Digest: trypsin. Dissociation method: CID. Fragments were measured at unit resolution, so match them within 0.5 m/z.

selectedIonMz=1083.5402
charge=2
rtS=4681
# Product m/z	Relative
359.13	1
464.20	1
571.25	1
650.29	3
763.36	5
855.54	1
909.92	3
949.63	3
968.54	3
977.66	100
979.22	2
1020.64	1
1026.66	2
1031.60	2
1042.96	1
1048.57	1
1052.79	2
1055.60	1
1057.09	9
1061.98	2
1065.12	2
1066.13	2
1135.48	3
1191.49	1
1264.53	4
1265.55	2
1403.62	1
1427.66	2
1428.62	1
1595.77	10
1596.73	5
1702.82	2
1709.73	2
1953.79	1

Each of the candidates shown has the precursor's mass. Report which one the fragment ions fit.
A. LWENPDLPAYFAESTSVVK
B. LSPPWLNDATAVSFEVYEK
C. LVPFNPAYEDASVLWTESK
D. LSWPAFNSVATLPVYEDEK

LVPFNPAYEDASVLWTESK, listed as C. b and y ions with a match: 2 for A, 2 for B, 18 for C and 1 for D.

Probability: 0.99
Ions assigned: 464.20 (y4), 763.36 (y6), 949.63 (y8), 1135.48 (y10), 1264.53 (y11), 1595.77 (y14), 1709.73 (y15), 977.66 (y17++), 571.25 (b5), 1403.62 (b13), 1702.82 (b15), 968.54 (y17-H2O++), 1265.55 (y11 M+1), 1596.73 (y14 M+1)